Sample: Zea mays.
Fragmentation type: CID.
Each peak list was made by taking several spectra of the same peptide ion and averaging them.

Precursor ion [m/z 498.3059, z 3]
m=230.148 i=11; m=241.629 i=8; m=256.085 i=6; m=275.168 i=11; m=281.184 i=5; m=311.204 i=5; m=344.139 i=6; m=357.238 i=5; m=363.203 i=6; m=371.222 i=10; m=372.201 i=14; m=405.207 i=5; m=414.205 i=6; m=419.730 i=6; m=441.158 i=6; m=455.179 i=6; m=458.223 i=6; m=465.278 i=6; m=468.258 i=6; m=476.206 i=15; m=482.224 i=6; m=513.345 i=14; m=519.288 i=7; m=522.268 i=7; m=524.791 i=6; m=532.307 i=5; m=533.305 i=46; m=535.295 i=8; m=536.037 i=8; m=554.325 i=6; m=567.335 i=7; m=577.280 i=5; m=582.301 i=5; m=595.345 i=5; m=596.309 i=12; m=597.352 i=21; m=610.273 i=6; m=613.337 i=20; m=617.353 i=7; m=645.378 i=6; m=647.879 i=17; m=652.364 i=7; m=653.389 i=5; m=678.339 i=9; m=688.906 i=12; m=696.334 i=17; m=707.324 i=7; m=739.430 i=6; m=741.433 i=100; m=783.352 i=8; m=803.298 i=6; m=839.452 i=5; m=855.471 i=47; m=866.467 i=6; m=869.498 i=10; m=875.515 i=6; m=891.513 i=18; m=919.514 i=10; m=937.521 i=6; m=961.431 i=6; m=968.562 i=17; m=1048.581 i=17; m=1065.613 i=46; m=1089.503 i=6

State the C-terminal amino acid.
Lysine (K).

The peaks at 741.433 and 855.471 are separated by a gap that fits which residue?
The gap amounts to 114.038; the matching residue is asparagine (N) at residue mass 114.043.

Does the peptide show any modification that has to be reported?
Negative.

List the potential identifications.
* VVTKPLNPMRPIK	very high, 99%

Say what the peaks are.
mz,ion
230.15,internal TK
311.20,b6-NH3++
371.22,y6++
419.73,y7-NH3++
465.28,y12+++
513.35,y4+
524.79,y9-NH3++
533.31,y9++
597.35,y10++
617.35,b11++
647.88,y11++
688.91,y12-NH3++
741.43,y6+
855.47,y7+
968.56,y8+
1048.58,y9-NH3+
1065.61,y9+